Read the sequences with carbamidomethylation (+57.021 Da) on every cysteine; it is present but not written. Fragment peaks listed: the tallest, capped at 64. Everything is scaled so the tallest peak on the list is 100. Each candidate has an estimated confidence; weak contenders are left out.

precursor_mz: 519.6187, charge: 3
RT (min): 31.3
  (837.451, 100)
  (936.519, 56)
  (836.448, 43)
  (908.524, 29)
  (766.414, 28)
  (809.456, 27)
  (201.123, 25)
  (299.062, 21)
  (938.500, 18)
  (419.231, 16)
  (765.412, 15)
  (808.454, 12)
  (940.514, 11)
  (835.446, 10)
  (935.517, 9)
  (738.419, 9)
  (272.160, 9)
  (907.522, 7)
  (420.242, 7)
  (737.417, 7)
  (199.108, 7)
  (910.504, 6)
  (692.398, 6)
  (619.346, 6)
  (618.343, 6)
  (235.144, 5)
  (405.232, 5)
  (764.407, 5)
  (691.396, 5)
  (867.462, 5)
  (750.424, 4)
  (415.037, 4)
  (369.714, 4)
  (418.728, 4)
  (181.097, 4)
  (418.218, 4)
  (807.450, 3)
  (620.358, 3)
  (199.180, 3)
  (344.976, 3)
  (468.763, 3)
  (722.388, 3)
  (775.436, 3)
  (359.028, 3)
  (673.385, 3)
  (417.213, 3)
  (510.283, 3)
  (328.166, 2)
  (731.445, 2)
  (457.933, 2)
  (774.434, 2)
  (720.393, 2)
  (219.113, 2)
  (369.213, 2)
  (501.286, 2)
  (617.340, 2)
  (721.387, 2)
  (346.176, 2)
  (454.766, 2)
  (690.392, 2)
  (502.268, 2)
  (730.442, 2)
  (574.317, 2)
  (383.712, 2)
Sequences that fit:
- ILASSATYPHEVIR (prob. 0.60)
Identified fragments:
ion	m/z
y6	750.424
y13 2+	722.388
a2	199.180

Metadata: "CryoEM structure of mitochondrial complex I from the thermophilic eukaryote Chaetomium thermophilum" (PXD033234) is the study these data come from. Derived from Thermochaetoides thermophila. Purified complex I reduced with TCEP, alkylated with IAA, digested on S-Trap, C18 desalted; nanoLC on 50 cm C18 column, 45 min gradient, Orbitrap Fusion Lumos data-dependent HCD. The digest was prepared with trypsin. Which instrument and fragmentation? Orbitrap Fusion Lumos and HCD.